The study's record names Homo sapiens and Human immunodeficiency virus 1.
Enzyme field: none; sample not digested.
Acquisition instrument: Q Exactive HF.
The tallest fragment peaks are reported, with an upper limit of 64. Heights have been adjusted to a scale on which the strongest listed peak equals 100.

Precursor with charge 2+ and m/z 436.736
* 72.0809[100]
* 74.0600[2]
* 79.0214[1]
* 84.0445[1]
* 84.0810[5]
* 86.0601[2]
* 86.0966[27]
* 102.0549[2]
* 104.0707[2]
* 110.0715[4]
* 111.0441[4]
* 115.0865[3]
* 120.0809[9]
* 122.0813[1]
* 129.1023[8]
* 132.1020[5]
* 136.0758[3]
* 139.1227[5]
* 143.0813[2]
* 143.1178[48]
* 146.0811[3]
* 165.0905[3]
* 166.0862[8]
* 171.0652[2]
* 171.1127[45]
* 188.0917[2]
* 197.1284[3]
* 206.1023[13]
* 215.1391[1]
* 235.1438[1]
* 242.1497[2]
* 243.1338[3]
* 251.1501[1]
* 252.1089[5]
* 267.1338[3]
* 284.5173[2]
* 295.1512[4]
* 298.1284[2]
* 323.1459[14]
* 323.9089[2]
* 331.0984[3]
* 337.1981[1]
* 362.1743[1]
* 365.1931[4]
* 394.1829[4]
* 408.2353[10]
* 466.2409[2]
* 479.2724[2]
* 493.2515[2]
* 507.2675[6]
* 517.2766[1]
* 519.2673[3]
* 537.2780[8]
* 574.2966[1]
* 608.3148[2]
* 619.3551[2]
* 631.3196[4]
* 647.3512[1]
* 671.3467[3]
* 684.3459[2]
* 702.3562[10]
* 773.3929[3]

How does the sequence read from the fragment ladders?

The neutral mass calculated from the precursor m/z 436.736 and charge 2+ is 871.457 Da.

In the y series, reading runs from the C-terminus and begins at water plus a proton (19.018):
y1 166.0862: +147.0684 = F
y2 267.1338: +101.0476 = T
y4 517.2766: +250.1428 = a gap that may be H + L/I (this step gives no order)
y5 574.2966: +57.0200 = G
y6 631.3196: +57.0230 = G
y7 702.3562: +71.0366 = A
y8 773.3929: +71.0367 = A
What remains between the final y ion and the whole peptide (MH+)? 99.07 = V

Start at 1.007 (a proton) and follow the b series from the N-terminus:
b2 171.1127: +170.1054 = a gap that may be A + V, or G + L/I (this step gives no order)
b3 242.1497: +71.0370 = A
b ion 493.2515: +251.1018 = a gap that may be H + N (this step gives no order)
MH+ minus water minus the last b ion: 361.20 = a gap of unknown composition

Across the two ladders, b 493.2515 to the complement of y 517.2766: 137.06 = H
Across the two ladders, b 493.2515 to the complement of y 267.1338: 113.09 = L/I

The peptide assignment is VAAGGHITF, for which the calculated mass is 871.455 Da. The mass differences alone cannot distinguish L from I.

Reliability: 99%
Peaks accounted for: 72.0809 -> imm(V), 74.0600 -> imm(T), 86.0966 -> imm(L/I), 110.0715 -> imm(H), 115.0865 -> int. AA-CO, 120.0809 -> imm(F), 143.0813 -> int. AA, 143.1178 -> a2, 166.0862 -> y1, 171.1127 -> b2, 197.1284 -> int. IT-H2O, 215.1391 -> int. IT, 242.1497 -> b3, 251.1501 -> int. HI, 252.1089 -> int. GGH, 267.1338 -> y2, 323.1459 -> int. AGGH, 365.1931 -> int. GGHI, 493.2515 -> b6, 517.2766 -> y4, 574.2966 -> y5, 631.3196 -> y6, 684.3459 -> y7-H2O, 702.3562 -> y7, 773.3929 -> y8